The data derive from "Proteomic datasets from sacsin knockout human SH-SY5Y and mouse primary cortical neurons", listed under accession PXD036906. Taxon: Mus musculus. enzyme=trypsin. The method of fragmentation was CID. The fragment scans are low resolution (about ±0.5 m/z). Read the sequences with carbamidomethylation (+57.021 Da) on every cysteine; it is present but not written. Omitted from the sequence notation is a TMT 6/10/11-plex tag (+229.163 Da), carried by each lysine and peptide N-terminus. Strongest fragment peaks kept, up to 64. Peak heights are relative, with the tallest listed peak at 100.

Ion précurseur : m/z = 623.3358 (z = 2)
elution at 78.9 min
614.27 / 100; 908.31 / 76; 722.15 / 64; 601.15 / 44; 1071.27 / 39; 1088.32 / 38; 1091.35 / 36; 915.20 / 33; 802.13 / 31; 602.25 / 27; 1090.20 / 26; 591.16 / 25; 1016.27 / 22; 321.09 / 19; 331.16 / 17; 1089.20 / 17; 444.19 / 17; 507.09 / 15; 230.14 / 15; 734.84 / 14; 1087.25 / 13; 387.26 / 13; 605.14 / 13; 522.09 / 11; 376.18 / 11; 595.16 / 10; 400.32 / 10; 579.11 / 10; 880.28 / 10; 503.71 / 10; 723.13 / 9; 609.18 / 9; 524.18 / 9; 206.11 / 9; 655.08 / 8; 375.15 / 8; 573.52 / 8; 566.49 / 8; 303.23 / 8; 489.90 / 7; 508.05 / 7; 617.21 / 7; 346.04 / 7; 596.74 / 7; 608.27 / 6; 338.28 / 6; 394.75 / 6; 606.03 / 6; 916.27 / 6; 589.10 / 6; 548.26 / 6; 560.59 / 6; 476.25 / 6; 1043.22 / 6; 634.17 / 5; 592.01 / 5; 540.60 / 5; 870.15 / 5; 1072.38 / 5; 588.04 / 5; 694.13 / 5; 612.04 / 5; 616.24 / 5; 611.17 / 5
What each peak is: 524.18 is y3+ | 655.08 is y4+ | 802.13 is y5+ | 915.20 is y6+ | 331.16 is b1+ | 444.19 is b2+ | 591.16 is b3+ | 722.15 is b4+ | 908.31 is b5+ | 1071.27 is b6+ | 507.09 is y3-NH3+ | 694.13 is a4+ | 880.28 is a5+ | 614.27 is precursor-H2O++ | 508.05 is y3-NH3+ iso1 | 592.01 is b3+ iso1 | 723.13 is b4+ iso1 | 916.27 is y6+ iso1 | 1072.38 is b6+ iso1
Proposed sequence: TIFMWYR
P(correct): 99%
PTMs: only the fixed ones
Elemental formula: C58[13C]4H89N12[15N]O12S
Calculated mass: 1244.6579 Da
Error: -0.7 ppm
Matched intensity: 48%
Bond coverage: 6 of 6
From protein: 4-aminobutyrate aminotransferase, mitochondrial (Abat, P61922)
Location: 174-180
Order not shown by the fragments: none